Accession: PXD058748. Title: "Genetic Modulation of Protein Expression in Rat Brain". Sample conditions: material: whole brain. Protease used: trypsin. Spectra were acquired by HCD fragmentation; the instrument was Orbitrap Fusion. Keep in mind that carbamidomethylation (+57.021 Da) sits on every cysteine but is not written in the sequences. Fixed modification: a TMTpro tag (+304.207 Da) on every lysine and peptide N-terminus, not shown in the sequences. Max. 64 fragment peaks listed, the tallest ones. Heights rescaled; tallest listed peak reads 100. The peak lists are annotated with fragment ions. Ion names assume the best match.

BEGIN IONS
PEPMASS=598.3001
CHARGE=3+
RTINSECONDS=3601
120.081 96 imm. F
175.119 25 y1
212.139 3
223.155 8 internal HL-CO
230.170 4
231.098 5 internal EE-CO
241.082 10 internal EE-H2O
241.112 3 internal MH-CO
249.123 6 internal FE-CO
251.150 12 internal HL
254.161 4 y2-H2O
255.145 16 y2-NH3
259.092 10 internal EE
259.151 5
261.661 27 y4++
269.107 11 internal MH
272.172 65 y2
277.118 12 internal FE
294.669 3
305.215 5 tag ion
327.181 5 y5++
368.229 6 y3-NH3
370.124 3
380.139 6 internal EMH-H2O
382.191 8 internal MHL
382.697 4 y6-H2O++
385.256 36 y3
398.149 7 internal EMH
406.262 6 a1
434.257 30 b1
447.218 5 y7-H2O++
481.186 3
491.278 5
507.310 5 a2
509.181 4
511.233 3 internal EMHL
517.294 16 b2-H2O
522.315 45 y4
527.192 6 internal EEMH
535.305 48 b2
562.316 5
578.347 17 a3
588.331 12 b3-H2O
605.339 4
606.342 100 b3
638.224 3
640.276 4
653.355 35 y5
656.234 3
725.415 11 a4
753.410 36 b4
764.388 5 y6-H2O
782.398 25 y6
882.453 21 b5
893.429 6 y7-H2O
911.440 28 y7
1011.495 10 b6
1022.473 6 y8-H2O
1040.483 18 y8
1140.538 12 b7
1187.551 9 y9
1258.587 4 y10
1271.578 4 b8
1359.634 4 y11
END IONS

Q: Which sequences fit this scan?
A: ETAFEEEMHLPR
Posterior probability: 0.99